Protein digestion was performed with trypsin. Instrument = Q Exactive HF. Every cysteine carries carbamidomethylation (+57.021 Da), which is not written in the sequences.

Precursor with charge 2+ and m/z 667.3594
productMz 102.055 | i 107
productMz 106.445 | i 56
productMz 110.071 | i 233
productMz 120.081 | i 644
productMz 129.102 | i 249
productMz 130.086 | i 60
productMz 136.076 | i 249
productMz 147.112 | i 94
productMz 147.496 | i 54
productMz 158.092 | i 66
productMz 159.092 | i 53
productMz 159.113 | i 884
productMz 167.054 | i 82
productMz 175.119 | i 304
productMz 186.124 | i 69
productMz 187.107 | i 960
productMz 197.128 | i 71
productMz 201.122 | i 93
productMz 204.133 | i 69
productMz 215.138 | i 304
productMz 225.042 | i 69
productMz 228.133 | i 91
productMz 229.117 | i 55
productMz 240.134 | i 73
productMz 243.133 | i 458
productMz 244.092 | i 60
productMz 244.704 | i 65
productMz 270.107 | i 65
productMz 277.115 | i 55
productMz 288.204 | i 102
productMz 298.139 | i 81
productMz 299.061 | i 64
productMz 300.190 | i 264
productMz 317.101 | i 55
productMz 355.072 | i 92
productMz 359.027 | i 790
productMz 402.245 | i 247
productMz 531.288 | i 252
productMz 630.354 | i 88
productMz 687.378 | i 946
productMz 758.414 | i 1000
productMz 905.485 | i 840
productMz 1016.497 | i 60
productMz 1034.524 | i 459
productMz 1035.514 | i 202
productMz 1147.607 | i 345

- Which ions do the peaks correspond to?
  y1 at 175.119, y2 at 288.204, y3 at 402.245, y4 at 531.288, y5 at 630.354, y6 at 687.378, y7 at 758.414, y8 at 905.485, y9 at 1034.524, y10 at 1147.607, b2 at 187.107, b3 at 300.190, y1-NH3 at 158.092, a2 at 159.113, VE-CO internal at 201.122, LE-CO internal at 215.138, NI internal at 228.133, VE internal at 229.117, LE internal at 243.133, EN internal at 244.092, E immonium at 102.055, F immonium at 120.081

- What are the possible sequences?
  SVLEFAGVENIR (99%)